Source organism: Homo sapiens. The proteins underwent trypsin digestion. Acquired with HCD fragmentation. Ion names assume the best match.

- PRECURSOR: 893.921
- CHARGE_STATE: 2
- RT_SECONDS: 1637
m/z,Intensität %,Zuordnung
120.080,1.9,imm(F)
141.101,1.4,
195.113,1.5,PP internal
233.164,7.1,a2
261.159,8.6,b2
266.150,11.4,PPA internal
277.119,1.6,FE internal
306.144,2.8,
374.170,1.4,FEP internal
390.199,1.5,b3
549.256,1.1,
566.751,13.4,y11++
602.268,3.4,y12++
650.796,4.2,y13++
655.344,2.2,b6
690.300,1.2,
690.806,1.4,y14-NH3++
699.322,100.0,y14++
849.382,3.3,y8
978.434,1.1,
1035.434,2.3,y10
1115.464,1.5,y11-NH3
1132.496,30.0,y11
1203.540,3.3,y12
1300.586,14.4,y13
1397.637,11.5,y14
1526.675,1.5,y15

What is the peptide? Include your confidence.
IFEPPAPGEGNSSQNSR, almost certain, 99%

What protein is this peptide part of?
Tumor necrosis factor ligand superfamily member 13B (TNFSF13B, Q9Y275), residues 114 to 130.

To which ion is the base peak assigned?
m/z: 699.322 | Ion: y14++ | Description: the last 14 residues (PPAPGEGNSSQNSR), charge 2+

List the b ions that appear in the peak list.
b2, b3 and b6.

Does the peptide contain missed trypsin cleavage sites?
No.